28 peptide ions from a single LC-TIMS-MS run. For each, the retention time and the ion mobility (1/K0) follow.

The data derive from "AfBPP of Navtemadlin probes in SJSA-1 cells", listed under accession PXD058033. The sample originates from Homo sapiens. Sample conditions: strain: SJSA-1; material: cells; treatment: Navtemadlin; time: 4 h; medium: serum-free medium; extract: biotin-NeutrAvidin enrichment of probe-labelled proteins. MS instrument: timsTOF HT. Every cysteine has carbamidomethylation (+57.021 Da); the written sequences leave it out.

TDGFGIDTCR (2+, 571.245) RT 8.2 min; 1/K0 = 0.916
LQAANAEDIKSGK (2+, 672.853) RT 4.5 min; 1/K0 = 1.034
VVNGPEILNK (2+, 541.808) RT 8.3 min; 1/K0 = 0.913
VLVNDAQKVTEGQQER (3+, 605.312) RT 6.6 min; 1/K0 = 0.920
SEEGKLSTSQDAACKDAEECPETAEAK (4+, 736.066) RT 5.6 min; 1/K0 = 0.977
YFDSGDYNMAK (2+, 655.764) RT 8.5 min; 1/K0 = 1.004
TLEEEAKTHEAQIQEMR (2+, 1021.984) RT 9.0 min; 1/K0 = 1.260
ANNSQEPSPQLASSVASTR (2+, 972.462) RT 8.0 min; 1/K0 = 1.174
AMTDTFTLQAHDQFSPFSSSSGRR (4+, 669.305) RT 14.3 min; 1/K0 = 0.949
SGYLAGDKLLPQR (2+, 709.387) RT 10.0 min; 1/K0 = 1.080
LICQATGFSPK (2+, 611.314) RT 8.5 min; 1/K0 = 0.979
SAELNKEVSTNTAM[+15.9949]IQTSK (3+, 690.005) RT 7.0 min; 1/K0 = 0.907
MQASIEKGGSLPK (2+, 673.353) RT 6.1 min; 1/K0 = 1.064
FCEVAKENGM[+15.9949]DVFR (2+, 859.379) RT 8.2 min; 1/K0 = 1.142
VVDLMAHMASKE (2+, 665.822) RT 10.0 min; 1/K0 = 1.020
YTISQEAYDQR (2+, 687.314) RT 7.1 min; 1/K0 = 0.996
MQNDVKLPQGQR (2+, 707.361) RT 5.7 min; 1/K0 = 1.014
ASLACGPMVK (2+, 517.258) RT 7.6 min; 1/K0 = 0.884
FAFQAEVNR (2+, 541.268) RT 9.9 min; 1/K0 = 0.912
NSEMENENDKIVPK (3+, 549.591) RT 5.7 min; 1/K0 = 0.880
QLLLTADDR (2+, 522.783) RT 9.1 min; 1/K0 = 0.901
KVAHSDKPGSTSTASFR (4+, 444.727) RT 3.4 min; 1/K0 = 0.859
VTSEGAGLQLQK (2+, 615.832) RT 7.1 min; 1/K0 = 0.939
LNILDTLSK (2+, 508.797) RT 15.5 min; 1/K0 = 0.870
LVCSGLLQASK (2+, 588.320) RT 9.6 min; 1/K0 = 0.950
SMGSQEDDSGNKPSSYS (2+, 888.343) RT 3.9 min; 1/K0 = 1.077
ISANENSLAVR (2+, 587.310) RT 7.1 min; 1/K0 = 0.916
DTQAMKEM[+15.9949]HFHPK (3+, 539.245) RT 3.7 min; 1/K0 = 0.867